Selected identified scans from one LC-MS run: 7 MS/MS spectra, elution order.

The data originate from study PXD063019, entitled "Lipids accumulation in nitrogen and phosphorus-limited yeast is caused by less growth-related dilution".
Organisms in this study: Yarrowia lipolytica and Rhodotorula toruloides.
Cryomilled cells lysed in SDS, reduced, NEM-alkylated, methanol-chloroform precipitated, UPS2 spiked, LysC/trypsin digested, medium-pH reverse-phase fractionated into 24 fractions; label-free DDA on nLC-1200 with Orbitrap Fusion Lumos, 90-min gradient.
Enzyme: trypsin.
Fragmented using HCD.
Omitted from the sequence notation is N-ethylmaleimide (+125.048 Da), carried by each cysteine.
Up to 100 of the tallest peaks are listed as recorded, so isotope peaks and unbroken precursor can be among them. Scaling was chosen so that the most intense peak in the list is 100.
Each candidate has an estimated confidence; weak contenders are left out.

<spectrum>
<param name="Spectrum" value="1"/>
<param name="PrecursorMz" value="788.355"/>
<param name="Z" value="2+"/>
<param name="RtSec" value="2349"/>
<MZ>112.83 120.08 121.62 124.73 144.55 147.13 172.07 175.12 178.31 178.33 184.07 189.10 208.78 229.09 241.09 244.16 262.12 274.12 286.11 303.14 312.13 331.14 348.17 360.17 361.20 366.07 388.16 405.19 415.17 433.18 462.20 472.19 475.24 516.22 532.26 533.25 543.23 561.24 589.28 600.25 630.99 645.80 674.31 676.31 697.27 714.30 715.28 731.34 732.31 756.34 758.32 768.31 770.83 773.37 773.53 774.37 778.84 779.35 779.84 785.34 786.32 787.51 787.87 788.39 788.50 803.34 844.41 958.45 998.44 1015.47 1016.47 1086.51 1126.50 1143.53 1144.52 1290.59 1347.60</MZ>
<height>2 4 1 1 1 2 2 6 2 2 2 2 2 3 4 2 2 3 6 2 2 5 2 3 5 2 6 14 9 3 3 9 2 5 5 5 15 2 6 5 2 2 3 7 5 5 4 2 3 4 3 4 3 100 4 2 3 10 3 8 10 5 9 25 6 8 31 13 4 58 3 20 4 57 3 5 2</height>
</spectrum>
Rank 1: GGGGGFGAGNAPSGGNWR
ID confidence: 0.99
Intensity explained: 79%; Organism: Rhodotorula toruloides; Neutral mass: 1574.695 Da; Order taken from the database: none
Peaks accounted for: 120.08: immonium F | 172.07: b3 | 175.12: y1 | 229.09: b4 | 262.12: internal GGF | 286.11: b5 | 361.20: y2 | 405.19: a6 | 415.17: b6-H2O | 433.18: b6 | 472.19: b7-H2O | 475.24: y3 | 532.26: y4 | 533.25: a8 | 543.23: b8-H2O | 561.24: b8 | 589.28: y5 | 600.25: b9-H2O | 645.80: y13^2+ | 674.31: y14^2+ | 676.31: y6 | 714.30: b10-H2O | 715.28: b10-NH3 | 731.34: y16^2+ | 732.31: b10 | 756.34: y7-NH3 | 773.37: y7 | 774.37: y7 M+1 | 779.35: precursor-H2O^2+ | 779.84: precursor-NH3^2+ | 785.34: b11-H2O | 786.32: b11-NH3 | 803.34: b11 | 844.41: y8 | 958.45: y9 | 998.44: y10-NH3 | 1015.47: y10 | 1016.47: y10 M+1 | 1086.51: y11 | 1126.50: y12-NH3 | 1143.53: y12 | 1290.59: y13 | 1347.60: y14

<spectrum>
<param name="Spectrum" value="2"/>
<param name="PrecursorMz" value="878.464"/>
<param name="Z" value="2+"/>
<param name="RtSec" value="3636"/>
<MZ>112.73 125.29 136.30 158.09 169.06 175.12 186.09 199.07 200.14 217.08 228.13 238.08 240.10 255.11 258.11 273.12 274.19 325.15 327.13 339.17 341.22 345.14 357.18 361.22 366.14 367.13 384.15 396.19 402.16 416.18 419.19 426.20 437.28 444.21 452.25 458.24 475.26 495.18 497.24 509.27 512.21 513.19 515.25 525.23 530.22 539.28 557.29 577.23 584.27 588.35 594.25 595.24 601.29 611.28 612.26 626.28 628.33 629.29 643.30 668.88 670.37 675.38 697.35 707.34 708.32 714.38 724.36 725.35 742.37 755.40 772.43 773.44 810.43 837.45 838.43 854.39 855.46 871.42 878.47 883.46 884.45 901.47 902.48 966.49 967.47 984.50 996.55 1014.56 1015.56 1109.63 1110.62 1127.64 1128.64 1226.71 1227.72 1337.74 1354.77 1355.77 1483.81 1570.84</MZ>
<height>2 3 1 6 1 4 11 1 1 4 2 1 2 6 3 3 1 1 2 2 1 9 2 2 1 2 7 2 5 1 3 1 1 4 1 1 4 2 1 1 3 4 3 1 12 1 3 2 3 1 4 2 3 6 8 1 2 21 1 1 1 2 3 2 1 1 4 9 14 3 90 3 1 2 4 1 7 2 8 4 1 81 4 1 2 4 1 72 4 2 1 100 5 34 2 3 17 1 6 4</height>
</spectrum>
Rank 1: NASEQVLIEPSINSVR
ID confidence: 0.99
Intensity explained: 90%; Neutral mass: 1754.913 Da; Order taken from the database: N1-A2
Peaks accounted for: 158.09: a2 | 169.06: b2-NH3 | 175.12: y1 | 186.09: b2 | 199.07: internal SE-H2O | 200.14: internal QV-CO | 217.08: internal SE | 228.13: internal QV | 240.10: internal EQ-H2O | 255.11: b3-H2O | 258.11: internal EQ | 273.12: b3 | 274.19: y2 | 327.13: internal SEQ-H2O | 339.17: internal EQV-H2O | 341.22: internal QVL | 345.14: internal SEQ | 357.18: internal EQV | 361.22: y3 | 384.15: b4-H2O | 402.16: b4 | 416.18: internal ASEQ | 444.21: internal SEQV | 458.24: y4-NH3 | 475.26: y4 | 512.21: b5-H2O | 513.19: b5-NH3 | 530.22: b5 | 588.35: y5 | 601.29: a6 | 611.28: b6-H2O | 612.26: b6-NH3 | 629.29: b6 | 668.88: y12-H2O^2+ | 675.38: y6 | 714.38: a7 | 724.36: b7-H2O | 725.35: b7-NH3 | 742.37: b7 | 755.40: y7-NH3 | 772.43: y7 | 773.44: y7 M+1 | 837.45: b8-H2O | 838.43: b8-NH3 | 855.46: b8 | 883.46: y8-H2O | 884.45: y8-NH3 | 901.47: y8 | 902.48: y8 M+1 | 966.49: b9-H2O | 967.47: b9-NH3 | 984.50: b9 | 996.55: y9-H2O | 1014.56: y9 | 1015.56: y9 M+1 | 1109.63: y10-H2O | 1127.64: y10 | 1128.64: y10 M+1 | 1226.71: y11 | 1227.72: y11 M+1 | 1337.74: y12-NH3 | 1354.77: y12 | 1355.77: y12 M+1 | 1483.81: y13 | 1570.84: y14

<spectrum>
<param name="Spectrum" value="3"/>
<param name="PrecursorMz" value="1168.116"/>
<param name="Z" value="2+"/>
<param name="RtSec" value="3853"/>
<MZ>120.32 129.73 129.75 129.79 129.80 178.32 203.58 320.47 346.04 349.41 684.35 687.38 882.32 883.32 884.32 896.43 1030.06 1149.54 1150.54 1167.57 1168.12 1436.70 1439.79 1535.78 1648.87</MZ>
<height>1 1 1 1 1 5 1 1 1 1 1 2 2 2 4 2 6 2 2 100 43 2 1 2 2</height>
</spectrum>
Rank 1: FEPTLVIVQQGARPDSSTYVK
ID confidence: 0.90
Intensity explained: 33%; Neutral mass: 2334.217 Da; Order taken from the database: F1-E2, P3-V6, Q9-R13, P14-D15, S16-K21
Peaks accounted for: 684.35: y6 | 687.38: b6 | 896.43: y8 | 1030.06: y19^2+ | 1168.12: precursor^2+ | 1436.70: y13 | 1439.79: b13 | 1535.78: y14 | 1648.87: y15

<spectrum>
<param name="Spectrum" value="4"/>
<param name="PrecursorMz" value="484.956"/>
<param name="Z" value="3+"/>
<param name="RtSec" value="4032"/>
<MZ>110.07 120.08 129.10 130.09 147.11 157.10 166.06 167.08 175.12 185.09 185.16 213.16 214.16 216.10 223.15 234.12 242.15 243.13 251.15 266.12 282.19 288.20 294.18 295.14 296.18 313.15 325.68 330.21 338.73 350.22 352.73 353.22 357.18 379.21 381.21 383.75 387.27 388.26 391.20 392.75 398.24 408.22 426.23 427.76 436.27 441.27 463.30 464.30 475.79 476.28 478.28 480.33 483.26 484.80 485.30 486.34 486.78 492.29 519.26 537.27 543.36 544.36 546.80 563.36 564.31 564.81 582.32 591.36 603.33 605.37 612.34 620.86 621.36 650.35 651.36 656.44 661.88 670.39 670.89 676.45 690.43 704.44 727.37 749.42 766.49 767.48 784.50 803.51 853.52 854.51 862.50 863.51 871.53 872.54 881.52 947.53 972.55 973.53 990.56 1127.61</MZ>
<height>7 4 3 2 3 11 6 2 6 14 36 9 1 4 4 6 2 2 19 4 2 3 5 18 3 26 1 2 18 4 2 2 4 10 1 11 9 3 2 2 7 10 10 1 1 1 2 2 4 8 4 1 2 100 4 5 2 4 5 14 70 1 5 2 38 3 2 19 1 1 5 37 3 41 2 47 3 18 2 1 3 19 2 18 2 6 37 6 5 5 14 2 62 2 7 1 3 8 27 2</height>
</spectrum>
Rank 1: LVIHQLVLENFK
ID confidence: 0.99
Intensity explained: 44%; Neutral mass: 1451.846 Da; Order taken from the database: none
Peaks accounted for: 110.07: immonium H | 120.08: immonium F | 129.10: y1-H2O | 130.09: y1-NH3 | 147.11: y1 | 185.16: a2 | 213.16: b2 | 214.16: internal QL-CO | 223.15: internal IH-CO | 242.15: internal QL | 243.13: internal LE | 251.15: internal IH | 266.12: internal HQ | 294.18: y2 | 296.18: b5^2+ | 325.68: y5^2+ | 350.22: internal VIH | 352.73: b6^2+ | 357.18: internal LEN | 379.21: internal IHQ | 391.20: y3-NH3 | 408.22: y3 | 463.30: b4 | 478.28: internal VIHQ | 486.78: y8-H2O^2+ | 492.29: internal IHQL | 519.26: y4-H2O | 537.27: y4 | 563.36: a5 | 564.31: y9^2+ | 564.81: y9^2+ M+1 | 591.36: b5 | 612.34: y10-NH3^2+ | 620.86: y10^2+ | 621.36: y10^2+ M+1 | 650.35: y5 | 651.36: y5 M+1 | 661.88: y11-NH3^2+ | 670.39: y11^2+ | 670.89: y11^2+ M+1 | 676.45: a6 | 704.44: b6 | 749.42: y6 | 803.51: b7 | 862.50: y7 | 863.51: y7 M+1 | 972.55: y8-H2O | 973.53: y8-NH3 | 990.56: y8 | 1127.61: y9

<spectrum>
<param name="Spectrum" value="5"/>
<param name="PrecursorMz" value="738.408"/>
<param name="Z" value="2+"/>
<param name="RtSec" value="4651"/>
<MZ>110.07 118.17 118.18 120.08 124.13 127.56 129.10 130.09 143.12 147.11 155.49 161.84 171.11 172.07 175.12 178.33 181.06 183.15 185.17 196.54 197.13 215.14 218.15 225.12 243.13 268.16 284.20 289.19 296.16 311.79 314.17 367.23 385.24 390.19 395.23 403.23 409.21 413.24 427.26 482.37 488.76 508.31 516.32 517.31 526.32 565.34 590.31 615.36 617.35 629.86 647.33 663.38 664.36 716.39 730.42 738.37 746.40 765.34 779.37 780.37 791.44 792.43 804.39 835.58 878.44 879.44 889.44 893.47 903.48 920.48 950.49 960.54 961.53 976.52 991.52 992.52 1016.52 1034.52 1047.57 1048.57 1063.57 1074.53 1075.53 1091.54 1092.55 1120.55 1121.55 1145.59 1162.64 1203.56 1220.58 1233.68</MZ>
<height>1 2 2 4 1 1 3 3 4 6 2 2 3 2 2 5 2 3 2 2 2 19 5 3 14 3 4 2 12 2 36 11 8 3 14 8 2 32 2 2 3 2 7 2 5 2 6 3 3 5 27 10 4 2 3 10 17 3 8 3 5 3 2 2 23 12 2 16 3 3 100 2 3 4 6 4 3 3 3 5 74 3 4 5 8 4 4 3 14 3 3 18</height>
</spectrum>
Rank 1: EIAVIGFVGGSDLAK
ID confidence: 0.99
Intensity explained: 65%; Neutral mass: 1474.801 Da; Order taken from the database: E1-I2, G10-D12
Peaks accounted for: 120.08: immonium F | 129.10: y1-H2O | 130.09: y1-NH3 | 143.12: internal AV-CO | 147.11: y1 | 171.11: internal AV | 215.14: a2 | 218.15: y2 | 225.12: b2-H2O | 243.13: b2 | 284.20: internal IAV | 296.16: b3-H2O | 314.17: b3 | 385.24: a4 | 395.23: b4-H2O | 413.24: b4 | 508.31: b5-H2O | 526.32: b5 | 565.34: b6-H2O | 590.31: y6 | 617.35: y13^2+ | 647.33: y7 | 730.42: b7 | 746.40: y8 | 893.47: y9 | 950.49: y10 | 1063.57: y11 | 1145.59: b12 | 1162.64: y12 | 1233.68: y13

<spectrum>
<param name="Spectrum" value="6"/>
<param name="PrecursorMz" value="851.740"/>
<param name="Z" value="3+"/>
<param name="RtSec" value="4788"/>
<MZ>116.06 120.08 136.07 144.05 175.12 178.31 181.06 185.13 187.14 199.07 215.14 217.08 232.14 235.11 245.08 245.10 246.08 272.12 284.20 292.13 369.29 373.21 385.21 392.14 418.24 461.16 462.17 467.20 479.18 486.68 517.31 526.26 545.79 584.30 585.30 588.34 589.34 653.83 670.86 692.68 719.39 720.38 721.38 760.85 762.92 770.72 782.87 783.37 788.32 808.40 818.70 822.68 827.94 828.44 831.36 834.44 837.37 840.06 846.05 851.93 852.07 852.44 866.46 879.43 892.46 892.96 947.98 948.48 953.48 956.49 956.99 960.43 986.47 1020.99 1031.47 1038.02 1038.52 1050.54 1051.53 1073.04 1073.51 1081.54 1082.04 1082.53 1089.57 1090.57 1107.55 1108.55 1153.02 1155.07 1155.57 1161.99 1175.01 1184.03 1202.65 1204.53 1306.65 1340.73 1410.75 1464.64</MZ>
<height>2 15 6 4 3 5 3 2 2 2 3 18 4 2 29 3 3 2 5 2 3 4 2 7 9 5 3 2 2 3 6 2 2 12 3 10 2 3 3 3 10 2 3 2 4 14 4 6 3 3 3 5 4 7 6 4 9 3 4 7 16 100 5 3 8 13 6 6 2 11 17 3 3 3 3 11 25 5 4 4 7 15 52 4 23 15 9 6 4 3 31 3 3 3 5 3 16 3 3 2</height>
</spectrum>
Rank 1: DEFSYQEMIAHLPLASHPNPEK
ID confidence: 0.99
Intensity explained: 38%; Neutral mass: 2552.198 Da; Order taken from the database: D1-E2, M8-I9, A10-H11, P13-L14, S16-H17, P18-N19, P20-K22
Peaks accounted for: 120.08: immonium F | 136.07: immonium Y | 217.08: a2 | 245.08: b2 | 246.08: b2 M+1 | 373.21: y3 | 392.14: b3 | 461.16: b4-H2O | 479.18: b4 | 584.30: y5 | 585.30: y5 M+1 | 808.40: y7 | 827.94: y15^2+ | 828.44: y15^2+ M+1 | 846.05: precursor-NH3^3+ | 879.43: y8 | 892.46: y16^2+ | 892.96: y16^2+ M+1 | 947.98: y17-NH3^2+ | 948.48: y17-NH3^2+ M+1 | 956.49: y17^2+ | 956.99: y17^2+ M+1 | 1038.02: y18^2+ | 1038.52: y18^2+ M+1 | 1081.54: y19^2+ | 1089.57: y10 | 1090.57: y10 M+1 | 1155.07: y20^2+ | 1202.65: y11 | 1410.75: y13 | 1464.64: b12

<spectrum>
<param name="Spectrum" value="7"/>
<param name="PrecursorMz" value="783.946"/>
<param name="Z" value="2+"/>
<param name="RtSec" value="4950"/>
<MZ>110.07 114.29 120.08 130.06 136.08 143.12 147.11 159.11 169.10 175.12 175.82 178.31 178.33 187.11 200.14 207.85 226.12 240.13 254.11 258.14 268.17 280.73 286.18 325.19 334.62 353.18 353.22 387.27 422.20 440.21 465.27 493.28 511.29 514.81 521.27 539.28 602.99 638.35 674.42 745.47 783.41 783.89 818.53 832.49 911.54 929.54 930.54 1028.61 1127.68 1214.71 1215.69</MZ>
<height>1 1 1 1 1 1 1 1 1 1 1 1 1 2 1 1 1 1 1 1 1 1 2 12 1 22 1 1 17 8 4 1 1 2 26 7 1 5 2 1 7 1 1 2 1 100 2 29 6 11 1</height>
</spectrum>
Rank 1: [Gln->pyro-Glu]-QAAVSVVPSASSLVIR
ID confidence: 0.99
Intensity explained: 92%; Neutral mass: 1565.877 Da; Order taken from the database: Q1-A3, S9-A10, S11-L13, V14-I15
Peaks accounted for: 159.11: internal VS-CO | 169.10: internal VS-H2O | 175.12: y1 | 187.11: internal VS | 226.12: a3 | 240.13: internal AVS-H2O | 254.11: b3 | 258.14: internal AVS | 268.17: internal VSV-H2O | 286.18: internal VSV | 325.19: a4 | 353.18: b4 | 387.27: y3 | 422.20: b5-H2O | 440.21: b5 | 465.27: y9^2+ | 511.29: a6 | 514.81: y10^2+ | 521.27: b6-H2O | 539.28: b6 | 638.35: b7 | 674.42: y6 | 832.49: y8 | 911.54: y9-H2O | 929.54: y9 | 930.54: y9 M+1 | 1028.61: y10 | 1127.68: y11 | 1214.71: y12